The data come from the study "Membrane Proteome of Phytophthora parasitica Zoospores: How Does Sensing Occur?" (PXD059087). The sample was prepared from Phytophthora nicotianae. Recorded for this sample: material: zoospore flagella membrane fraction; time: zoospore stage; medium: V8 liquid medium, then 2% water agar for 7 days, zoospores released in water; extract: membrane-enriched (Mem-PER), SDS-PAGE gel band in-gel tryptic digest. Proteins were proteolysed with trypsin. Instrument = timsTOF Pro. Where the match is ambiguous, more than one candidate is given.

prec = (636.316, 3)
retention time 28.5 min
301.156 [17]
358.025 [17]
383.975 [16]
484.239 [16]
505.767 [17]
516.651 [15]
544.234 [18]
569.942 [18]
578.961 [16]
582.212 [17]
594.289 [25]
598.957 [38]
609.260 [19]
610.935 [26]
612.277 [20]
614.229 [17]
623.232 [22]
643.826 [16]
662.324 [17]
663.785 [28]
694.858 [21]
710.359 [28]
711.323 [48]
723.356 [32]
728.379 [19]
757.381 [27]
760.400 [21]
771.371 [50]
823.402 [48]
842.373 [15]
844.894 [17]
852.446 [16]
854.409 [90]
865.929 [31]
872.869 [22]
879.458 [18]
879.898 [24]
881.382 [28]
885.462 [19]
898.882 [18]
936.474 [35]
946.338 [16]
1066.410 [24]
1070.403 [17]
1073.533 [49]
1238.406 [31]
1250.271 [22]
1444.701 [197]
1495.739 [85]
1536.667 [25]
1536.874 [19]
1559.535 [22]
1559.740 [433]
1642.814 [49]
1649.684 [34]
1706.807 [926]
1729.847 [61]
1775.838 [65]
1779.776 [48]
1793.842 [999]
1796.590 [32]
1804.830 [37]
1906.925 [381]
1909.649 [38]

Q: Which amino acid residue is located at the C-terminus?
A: Residue: lysine (K).

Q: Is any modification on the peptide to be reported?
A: Yes, the peptide bears oxidation on M15.

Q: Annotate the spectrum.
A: 609.260: y5, 643.826: y11²⁺, 771.371: y14-H2O²⁺, 936.474: y8, 1073.533: y9, 1495.739: y14-CH4SO, 1559.740: y14, 1642.814: y15-CH4SO, 1706.807: y15, 1729.847: y16-CH4SO, 1775.838: y16-H2O, 1793.842: y16, 1906.925: p

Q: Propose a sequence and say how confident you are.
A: ISFDGTNVHILTEDM[+15.9949]AK
Confidence: 99%

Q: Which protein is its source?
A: 6-pyruvoyltetrahydropterin synthase (AM587_10006982, A0A0W8DKI8), residues 281 to 297; number of other genes with the same peptide: 3.